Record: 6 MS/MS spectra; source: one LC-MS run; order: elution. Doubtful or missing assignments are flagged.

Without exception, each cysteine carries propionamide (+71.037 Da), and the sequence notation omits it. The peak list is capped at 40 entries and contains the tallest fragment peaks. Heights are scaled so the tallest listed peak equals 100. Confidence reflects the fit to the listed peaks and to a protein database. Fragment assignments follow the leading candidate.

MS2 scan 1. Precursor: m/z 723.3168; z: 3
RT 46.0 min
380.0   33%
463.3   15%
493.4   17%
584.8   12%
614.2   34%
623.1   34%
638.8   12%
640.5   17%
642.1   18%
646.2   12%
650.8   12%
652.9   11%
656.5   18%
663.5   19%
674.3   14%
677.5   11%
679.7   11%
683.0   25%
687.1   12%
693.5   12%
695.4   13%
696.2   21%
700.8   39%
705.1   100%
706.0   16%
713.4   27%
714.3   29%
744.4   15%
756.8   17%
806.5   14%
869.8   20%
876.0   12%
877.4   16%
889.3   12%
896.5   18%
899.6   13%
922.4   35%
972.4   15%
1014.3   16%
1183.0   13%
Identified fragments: 493.4 y4; 922.4 y8; 646.2 y12^2; 869.8 y17^2; 806.5 b8; 877.4 b9; 623.1 b13^2; 614.2 b13-H2O^2
Possible peptides:
1. QVMASMSAAPAEAPSCACGDK picked at isotope +1 (prob. 70%)

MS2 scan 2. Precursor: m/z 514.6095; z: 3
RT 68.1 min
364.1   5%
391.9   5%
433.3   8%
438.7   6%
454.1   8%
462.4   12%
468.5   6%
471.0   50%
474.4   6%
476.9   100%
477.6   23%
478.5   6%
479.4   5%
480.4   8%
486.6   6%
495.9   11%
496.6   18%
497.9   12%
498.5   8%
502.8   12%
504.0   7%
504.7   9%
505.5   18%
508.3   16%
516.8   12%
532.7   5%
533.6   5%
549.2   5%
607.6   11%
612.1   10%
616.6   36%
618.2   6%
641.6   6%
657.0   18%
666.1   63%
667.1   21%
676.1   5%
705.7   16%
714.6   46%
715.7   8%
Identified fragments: 505.5 y4; 618.2 y5; 616.6 y10^2; 666.1 y11^2; 714.6 y12^2; 476.9 y12^3; 462.4 b8^2; 657.0 y11-H2O^2; 508.3 parent-H2O^3
Possible peptides:
1. IPVVFHTELSNER picked at isotope +1 (prob. 40%)

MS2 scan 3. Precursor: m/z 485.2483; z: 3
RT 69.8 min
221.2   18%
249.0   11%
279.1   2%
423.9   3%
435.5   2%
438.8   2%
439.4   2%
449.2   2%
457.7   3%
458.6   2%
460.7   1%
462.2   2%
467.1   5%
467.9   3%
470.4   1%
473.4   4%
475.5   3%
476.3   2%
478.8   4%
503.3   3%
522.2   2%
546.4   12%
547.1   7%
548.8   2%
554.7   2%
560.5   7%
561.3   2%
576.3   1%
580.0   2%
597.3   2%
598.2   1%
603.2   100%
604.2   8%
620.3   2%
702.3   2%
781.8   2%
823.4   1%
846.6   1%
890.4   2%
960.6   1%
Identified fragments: 423.9 y7^2; 546.4 y9^2; 249.0 b2; 221.2 a2; 603.2 y5 or y10^2
Possible peptides:
1. TFLNMSRDELAR picked at isotope +1 (prob. 95%)
Backbone bonds with an ion: 3 of 11
Stretches of unproven order: T1-F2, N4-M5, S6-R12

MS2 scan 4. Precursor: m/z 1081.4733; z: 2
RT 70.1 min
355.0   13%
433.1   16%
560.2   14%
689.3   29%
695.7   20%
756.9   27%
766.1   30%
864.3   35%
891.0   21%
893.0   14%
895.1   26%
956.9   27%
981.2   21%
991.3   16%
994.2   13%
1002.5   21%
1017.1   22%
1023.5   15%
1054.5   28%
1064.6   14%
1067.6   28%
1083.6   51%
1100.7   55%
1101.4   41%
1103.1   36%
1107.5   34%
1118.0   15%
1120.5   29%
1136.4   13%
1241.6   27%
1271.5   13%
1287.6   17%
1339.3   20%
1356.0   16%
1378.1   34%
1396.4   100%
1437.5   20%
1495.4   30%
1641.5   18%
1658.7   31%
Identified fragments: 689.3 y7; 891.0 y9; 1339.3 y13; 1396.4 y14; 1495.4 y15; 1658.7 y16; 1017.1 y19^2; 766.1 b6; 1271.5 b11; 1136.4 y11-NH3; 991.3 b9-H2O; 981.2 a9 or y18^2; 1641.5 b15-H2O or y16-NH3
Possible peptides:
1. EACEYVGADDFTTN[Deamidated]AAEGVK (prob. 80%)

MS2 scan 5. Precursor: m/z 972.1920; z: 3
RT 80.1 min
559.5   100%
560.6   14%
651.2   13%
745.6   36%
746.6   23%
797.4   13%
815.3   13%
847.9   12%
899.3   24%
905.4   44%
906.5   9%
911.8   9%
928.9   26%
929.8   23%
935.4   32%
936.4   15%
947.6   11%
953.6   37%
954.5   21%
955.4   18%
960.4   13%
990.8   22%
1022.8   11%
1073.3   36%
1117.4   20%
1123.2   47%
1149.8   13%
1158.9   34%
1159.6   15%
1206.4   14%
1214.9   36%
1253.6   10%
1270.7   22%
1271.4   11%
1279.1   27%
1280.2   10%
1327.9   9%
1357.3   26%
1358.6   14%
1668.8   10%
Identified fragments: 1117.4 y10; 559.5 y10^2; 1358.6 y12; 928.9 y17^2; 1123.2 y21^2; 1158.9 y22^2; 1279.1 y24^2; 1357.3 y26^2; 905.4 y26^3; 1668.8 b17; 899.3 b18^2; 1327.9 b26^2; 1149.8 y22-H2O^2; 1206.4 y23-H2O^2; 651.2 b7-H2O
Possible peptides:
1. TVGVQLATTADNGAQKLKEQTGTNVQIK picked at isotope +1 (prob. 85%)
Backbone bonds with an ion: 9 of 27
Stretches of unproven order: T1-V2, G3-V4, Q5-L6, T8-D11, N12-K16, E19-Q26, I27-K28

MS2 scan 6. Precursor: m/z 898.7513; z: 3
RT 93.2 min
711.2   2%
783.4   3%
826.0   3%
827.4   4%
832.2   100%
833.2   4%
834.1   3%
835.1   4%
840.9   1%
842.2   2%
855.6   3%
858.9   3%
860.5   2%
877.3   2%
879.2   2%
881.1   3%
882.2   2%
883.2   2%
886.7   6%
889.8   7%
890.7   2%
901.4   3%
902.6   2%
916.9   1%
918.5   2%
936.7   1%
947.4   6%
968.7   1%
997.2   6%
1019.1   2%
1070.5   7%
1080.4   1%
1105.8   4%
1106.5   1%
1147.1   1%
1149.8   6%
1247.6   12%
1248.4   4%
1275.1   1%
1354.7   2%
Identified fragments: 947.4 y17^2; 997.2 y18^2; 1070.5 y19^2; 1105.8 y20^2; 1149.8 y21^2; 1247.6 y23^2; 832.2 y23^3; 783.4 b8-H2O
Possible peptides:
1. SIPVSAFVDNEDGTYMAGSSAYEKR (prob. 90%)
Backbone bonds with an ion: 6 of 24
Stretches of unproven order: S1-I2, P3-V4, D9-R25

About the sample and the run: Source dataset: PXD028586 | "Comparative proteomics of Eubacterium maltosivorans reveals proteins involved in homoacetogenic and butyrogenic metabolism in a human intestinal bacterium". The sample was prepared from Eubacterium maltosivorans. Cells harvested at late exponential phase; in-stage-tip preparation with DTT reduction, acrylamide alkylation, on-tip trypsin digestion on C18 membranes; nanoLC-MS/MS on an LTQ-Orbitrap XL. Sample conditions: material: cells; time: late exponential phase. The protease used was trypsin. The peptide ions were fragmented by CID. MS2 resolution: low (0.5 m/z tolerance).